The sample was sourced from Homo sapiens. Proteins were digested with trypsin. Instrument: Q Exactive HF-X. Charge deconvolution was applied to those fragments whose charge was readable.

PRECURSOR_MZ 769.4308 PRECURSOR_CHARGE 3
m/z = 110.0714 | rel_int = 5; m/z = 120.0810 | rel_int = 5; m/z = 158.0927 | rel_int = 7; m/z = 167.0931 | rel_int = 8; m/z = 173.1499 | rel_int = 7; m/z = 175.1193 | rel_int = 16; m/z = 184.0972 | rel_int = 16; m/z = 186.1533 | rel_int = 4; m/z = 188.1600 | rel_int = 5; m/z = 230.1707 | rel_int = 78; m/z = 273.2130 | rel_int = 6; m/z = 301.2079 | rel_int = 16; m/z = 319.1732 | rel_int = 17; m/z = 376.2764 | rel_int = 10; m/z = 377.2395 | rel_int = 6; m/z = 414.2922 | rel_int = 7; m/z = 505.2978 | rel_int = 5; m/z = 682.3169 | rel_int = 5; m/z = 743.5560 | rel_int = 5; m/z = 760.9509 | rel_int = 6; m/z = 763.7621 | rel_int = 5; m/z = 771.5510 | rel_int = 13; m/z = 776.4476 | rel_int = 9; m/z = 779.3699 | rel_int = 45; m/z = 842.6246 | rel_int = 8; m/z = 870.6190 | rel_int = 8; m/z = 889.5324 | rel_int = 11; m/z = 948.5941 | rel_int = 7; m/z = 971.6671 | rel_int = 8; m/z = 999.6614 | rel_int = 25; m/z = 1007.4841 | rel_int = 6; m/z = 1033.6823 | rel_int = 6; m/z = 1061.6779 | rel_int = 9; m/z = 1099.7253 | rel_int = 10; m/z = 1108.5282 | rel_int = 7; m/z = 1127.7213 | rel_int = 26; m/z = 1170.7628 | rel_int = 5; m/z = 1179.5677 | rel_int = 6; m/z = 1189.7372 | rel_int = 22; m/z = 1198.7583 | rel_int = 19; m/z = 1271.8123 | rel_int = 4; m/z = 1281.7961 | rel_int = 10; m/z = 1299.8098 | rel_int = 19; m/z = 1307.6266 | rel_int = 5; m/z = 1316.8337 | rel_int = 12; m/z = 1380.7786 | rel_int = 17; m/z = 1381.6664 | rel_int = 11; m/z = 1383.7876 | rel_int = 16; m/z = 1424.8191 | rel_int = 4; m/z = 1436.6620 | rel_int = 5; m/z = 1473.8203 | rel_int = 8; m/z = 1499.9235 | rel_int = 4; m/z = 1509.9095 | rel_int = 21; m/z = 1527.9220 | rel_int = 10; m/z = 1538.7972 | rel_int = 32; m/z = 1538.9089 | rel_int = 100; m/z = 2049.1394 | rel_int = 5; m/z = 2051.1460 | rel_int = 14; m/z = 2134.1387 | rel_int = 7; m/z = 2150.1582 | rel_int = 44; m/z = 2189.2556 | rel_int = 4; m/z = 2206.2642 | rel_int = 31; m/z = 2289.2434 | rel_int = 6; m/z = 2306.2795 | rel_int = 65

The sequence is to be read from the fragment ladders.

The 3+ precursor ion, m/z 769.4308, has neutral mass 2305.271 Da.

y ladder, starting at 19.018 for water plus a proton, read from the C-terminus:
y1 175.1193: +156.1015 = R
y3 319.1732: +144.0539 = tentatively G + S, order unknown
y? 682.3169: +363.1437 = a gap, left open
y? 779.3699: +97.0530 = P
y? 1007.4841: +228.1142 = tentatively D + L/I, or E + V, order unknown
y? 1108.5282: +101.0441 = T
y? 1179.5677: +71.0395 = A
y? 1307.6266: +128.0589 = Q
y? 1436.6620: +129.0354 = E
Step from the final y ion to the whole peptide (MH+): 869.62 = a gap, left open

Start at 1.007 (a proton) and follow the b series from the N-terminus:
b1 301.2079: +300.2006 = A with the terminal +229.16
b2 414.2922: +113.0843 = L/I
b3 771.5510: +357.2588 = K(+229.16)
b4 870.6190: +99.0680 = V
b5 999.6614: +129.0424 = E
b6 1127.7213: +128.0599 = Q
b7 1198.7583: +71.0370 = A
b8 1299.8098: +101.0515 = T
b? 1527.9220: +228.1122 = tentatively D + L/I, or E + V, or M + P, order unknown

These singly charged ions give only part of the sequence: [TMT6plex]-ALK[TMT6plex]VEQAT<gap 228.1122>P<gap 363.1437><gap 144.0539>R. Read L as L or I.

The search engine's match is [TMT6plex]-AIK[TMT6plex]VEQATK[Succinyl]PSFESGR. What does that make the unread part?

K[Succinyl] weighs 228.111, for the gap of 228.1122.
SFE weighs 363.143, for the gap of 363.1437.
SG weighs 144.053, for the gap of 144.0539.
Total: 2305.268 Da calculated, 2305.271 Da from the precursor.

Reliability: very likely, 90%
Peak labels: 230.1707 tag ion; 2306.2795 p; 779.3699 y(7); 1127.7213 b(6); 999.6614 b(5); 1509.9095 b(9)-H2O; 1198.7583 b(7); 1299.8098 b(8); 319.1732 y(3); 301.2079 b(1); 175.1193 y(1); 771.5510 b(3); 1281.7961 b(8)-H2O; 1527.9220 b(9); 1099.7253 a(6); 870.6190 b(4); 842.6246 a(4); 971.6671 a(5); 414.2922 b(2); 1108.5282 y(9); 158.0927 y(1)-NH3; 273.2130 a(1); 1179.5677 y(10); 1007.4841 y(8); 1436.6620 y(12); 120.0810 F immonium; 1170.7628 a(7); 1307.6266 y(11); 682.3169 y(6); 763.7621 p-NH3^3; 743.5560 a(3); 1499.9235 a(9); 1271.8123 a(8)